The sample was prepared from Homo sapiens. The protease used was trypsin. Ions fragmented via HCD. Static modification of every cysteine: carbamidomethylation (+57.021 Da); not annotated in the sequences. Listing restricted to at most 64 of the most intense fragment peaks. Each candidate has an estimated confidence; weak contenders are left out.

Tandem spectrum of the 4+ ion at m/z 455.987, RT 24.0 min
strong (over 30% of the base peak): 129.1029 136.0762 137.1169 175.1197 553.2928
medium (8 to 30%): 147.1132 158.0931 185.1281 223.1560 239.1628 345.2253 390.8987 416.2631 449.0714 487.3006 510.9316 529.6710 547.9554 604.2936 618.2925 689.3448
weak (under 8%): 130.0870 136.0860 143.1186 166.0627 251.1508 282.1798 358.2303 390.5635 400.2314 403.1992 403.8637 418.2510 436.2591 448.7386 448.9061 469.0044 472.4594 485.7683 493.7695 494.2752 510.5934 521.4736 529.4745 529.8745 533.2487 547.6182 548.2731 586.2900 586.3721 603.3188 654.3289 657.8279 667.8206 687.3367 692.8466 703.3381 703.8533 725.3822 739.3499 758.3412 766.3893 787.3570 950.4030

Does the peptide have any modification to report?
Nope.

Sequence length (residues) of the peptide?
15 residues in total.

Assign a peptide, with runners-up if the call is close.
YKREEEDREVAAAVR
Confidence in the match: 99%

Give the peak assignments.
136.0762 -> Imm-Y; 158.0931 -> y1-NH3; 175.1197 -> y1; 345.2253 -> y3; 416.2631 -> y4; 436.2591 -> y8++; 487.3006 -> y5; 493.7695 -> y9++; 494.2752 -> y9++ M+1; 510.5934 -> y13+++; 510.9316 -> y13+++ M+1; 553.2928 -> y14+++; 586.3721 -> y6; 618.2925 -> b9++; 667.8206 -> b10++; 687.3367 -> y12++; 703.3381 -> b11++

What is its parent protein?
E3 ubiquitin-protein ligase ZNF598 (ZNF598, Q86UK7), residues 336 to 350.

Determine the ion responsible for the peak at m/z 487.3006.
Ion: y5. m/z: 487.3006. Corresponds to the last 5 residues (AAAVR), charge 1+.

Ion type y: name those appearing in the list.
y1, y3, y4, y5, y6, y8, y9, y12, y13 and y14.